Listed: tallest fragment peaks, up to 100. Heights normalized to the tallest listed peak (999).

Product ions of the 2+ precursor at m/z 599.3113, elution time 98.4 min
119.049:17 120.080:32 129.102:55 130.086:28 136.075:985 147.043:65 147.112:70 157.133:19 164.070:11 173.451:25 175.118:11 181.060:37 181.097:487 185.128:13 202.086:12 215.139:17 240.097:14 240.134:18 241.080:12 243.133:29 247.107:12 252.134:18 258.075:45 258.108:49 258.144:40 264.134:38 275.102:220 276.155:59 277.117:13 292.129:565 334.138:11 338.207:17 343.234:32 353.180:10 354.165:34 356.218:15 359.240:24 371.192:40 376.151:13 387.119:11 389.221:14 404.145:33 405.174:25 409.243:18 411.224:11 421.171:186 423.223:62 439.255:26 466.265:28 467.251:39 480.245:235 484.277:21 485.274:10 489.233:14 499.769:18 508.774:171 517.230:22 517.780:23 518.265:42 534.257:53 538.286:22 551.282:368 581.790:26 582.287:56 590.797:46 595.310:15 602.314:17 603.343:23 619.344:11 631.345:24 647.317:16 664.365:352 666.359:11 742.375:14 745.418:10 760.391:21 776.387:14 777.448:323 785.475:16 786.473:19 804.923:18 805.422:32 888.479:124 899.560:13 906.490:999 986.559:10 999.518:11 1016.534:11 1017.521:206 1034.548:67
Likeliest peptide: YQELLAGFEK - 99%
Mass error: +0.3 ppm
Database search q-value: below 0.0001
Species: [Clostridium] asparagiforme
Identified fragments: [(906.490, "y8"), (136.075, "imm(Y)"), (292.129, "b2"), (551.282, "y5"), (664.365, "y6"), (777.448, "y7"), (480.245, "y4"), (275.102, "b2-NH3"), (1017.521, "y9-NH3"), (421.171, "b3"), (508.774, "y9-H2O^2"), (888.479, "y8-H2O"), (147.112, "y1"), (1034.548, "y9"), (423.223, "y3"), (276.155, "y2"), (129.102, "y1-H2O"), (534.257, "b4"), (258.108, "internal-QE"), (590.797, "precursor-NH3^2"), (258.144, "y2-H2O"), (371.192, "internal-QEL"), (264.134, "a2"), (404.145, "b3-NH3"), (120.080, "imm(F)"), (243.133, "internal-EL"), (130.086, "y1-NH3"), (405.174, "internal-AGFE"), (517.780, "y9^2"), (517.230, "b4-NH3"), (484.277, "internal-QELL"), (157.133, "internal-LA-CO"), (215.139, "internal-EL-CO"), (338.207, "internal-ELL-H2O"), (356.218, "internal-ELL"), (389.221, "internal-LAGF"), (240.097, "internal-QE-H2O"), (185.128, "internal-LA"), (277.117, "internal-FE"), (334.138, "internal-GFE"), (1016.534, "y9-H2O"), (353.180, "internal-QEL-H2O")]

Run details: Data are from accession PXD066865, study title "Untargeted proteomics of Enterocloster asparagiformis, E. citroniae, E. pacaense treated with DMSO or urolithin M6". Sample conditions: material: cell lysate; treatment: vehicle (DMSO); time: 4 h. Protease used: trypsin. Instrument: Orbitrap Fusion.